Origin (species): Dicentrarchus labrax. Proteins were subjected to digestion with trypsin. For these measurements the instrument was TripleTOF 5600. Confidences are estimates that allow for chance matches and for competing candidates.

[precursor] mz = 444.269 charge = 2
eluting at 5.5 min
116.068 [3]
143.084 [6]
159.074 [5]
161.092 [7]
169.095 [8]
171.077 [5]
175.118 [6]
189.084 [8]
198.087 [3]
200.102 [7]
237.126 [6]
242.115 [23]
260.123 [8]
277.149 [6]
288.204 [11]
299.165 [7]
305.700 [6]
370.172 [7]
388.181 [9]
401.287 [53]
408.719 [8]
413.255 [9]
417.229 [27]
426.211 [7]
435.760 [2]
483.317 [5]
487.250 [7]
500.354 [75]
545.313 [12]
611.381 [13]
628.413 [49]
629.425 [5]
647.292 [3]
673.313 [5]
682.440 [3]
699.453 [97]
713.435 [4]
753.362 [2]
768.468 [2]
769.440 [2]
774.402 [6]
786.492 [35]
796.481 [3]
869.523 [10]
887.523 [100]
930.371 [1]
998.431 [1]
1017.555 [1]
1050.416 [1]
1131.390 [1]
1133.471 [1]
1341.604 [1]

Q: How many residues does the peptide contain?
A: It contains 8 residues.

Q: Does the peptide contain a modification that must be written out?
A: Modifications to report: none.

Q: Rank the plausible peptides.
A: TSAQVLIR
Confidence: firm

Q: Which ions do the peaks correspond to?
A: 175.118: y(1); 288.204: y(2); 401.287: y(3); 500.354: y(4); 628.413: y(5); 699.453: y(6); 189.084: b(2); 260.123: b(3); 388.181: b(4); 487.250: b(5); 611.381: y(5)-17; 768.468: y(7)-18; 171.077: b(2)-18; 242.115: b(3)-18; 370.172: b(4)-18; 161.092: a(2); 435.760: p-17^2; 887.523: p; 200.102: internal AQ

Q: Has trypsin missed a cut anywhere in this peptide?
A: No missed cleavages.